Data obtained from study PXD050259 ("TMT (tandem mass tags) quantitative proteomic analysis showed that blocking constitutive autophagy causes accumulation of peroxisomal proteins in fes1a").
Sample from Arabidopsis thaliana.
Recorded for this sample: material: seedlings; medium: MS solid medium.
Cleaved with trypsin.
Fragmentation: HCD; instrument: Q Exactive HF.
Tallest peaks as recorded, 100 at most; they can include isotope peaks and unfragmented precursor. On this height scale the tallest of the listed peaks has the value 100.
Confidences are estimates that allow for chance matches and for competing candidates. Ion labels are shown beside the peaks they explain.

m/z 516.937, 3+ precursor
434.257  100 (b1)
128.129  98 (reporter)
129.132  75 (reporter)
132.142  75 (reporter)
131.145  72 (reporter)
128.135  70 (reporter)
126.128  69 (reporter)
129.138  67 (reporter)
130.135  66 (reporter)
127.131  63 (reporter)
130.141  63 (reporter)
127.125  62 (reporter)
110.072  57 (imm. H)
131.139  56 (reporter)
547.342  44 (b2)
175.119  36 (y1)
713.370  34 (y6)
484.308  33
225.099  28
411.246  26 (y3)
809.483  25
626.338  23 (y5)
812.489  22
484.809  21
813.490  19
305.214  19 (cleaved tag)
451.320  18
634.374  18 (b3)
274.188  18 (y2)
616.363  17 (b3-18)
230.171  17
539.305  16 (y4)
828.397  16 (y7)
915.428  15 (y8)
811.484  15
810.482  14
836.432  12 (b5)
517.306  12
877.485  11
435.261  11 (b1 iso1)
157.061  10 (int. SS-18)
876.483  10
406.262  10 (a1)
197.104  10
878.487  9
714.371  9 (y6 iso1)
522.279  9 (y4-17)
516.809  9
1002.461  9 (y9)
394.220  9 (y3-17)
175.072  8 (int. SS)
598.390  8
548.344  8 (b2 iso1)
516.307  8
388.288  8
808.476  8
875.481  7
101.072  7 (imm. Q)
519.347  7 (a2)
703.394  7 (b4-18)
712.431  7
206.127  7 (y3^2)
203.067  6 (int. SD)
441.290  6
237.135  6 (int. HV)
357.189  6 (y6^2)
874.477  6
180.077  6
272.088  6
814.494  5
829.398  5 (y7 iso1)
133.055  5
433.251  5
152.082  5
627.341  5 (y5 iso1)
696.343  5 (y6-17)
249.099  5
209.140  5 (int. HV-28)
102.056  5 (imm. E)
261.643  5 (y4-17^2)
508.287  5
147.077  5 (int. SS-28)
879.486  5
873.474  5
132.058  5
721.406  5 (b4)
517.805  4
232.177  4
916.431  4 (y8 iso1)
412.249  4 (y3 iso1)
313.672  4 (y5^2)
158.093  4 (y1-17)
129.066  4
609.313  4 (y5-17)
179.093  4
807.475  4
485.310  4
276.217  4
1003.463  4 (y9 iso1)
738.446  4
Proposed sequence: [TMTpro]-ELSSDSSQHVR 99%
Mods: a TMTpro tag on the N-terminus
Theoretical neutral mass: 1547.7864 Da
Share of listed intensity explained: 78%
Backbone bonds with an ion: 10 of 10
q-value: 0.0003